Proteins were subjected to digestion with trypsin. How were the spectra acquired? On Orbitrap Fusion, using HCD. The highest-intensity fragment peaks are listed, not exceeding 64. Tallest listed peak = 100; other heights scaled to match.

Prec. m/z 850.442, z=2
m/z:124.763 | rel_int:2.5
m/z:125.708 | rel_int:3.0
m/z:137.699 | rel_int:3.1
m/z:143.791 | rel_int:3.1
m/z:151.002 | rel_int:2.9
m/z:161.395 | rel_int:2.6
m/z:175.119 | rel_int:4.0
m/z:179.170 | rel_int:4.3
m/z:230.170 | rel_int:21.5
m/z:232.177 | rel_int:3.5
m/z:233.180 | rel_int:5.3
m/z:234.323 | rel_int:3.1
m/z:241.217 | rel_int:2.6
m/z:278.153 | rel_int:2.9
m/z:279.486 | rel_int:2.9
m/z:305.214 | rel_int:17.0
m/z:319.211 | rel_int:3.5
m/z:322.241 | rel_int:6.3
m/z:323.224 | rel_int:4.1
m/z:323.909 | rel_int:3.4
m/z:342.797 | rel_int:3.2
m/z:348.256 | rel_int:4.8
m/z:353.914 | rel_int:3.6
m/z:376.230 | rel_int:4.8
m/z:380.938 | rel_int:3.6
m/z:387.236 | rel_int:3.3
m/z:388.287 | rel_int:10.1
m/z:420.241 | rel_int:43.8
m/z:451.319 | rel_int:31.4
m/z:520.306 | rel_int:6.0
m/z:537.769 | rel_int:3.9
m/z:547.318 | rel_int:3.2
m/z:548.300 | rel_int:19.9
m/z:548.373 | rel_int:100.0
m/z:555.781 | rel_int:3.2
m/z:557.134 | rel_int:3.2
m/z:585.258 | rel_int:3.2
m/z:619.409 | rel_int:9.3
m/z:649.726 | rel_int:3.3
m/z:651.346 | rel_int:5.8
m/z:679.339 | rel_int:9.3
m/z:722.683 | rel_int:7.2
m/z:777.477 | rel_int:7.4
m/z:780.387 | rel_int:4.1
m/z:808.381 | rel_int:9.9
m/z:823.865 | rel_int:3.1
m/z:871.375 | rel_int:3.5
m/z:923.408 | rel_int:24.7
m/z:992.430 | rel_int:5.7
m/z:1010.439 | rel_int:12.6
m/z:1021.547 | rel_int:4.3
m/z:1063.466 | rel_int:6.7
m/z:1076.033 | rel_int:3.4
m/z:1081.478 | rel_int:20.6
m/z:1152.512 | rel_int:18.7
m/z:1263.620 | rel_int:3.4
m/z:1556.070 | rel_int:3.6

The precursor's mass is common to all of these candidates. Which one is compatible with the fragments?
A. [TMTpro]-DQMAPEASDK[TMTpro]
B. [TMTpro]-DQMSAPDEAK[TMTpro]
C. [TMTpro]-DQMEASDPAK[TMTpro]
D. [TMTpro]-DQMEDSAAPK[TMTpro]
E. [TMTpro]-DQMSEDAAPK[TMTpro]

Answer: D
Matched fragment ions of the b and y series: 5 for A, 5 for B, 8 for C, 13 for D and 10 for E.

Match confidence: near certain, 99%
Peak assignments: y1 451.319, y2 548.373, y3 619.409, y5 777.477, y7 1021.547, b1 420.241, b2 548.300, b3 679.339, b4 808.381, b5 923.408, b6 1010.439, b7 1081.478, b8 1152.512, y9-NH3 1263.620, b6-H2O 992.430, b7-H2O 1063.466, a2 520.306, a3 651.346, a4 780.387, intact tag 305.214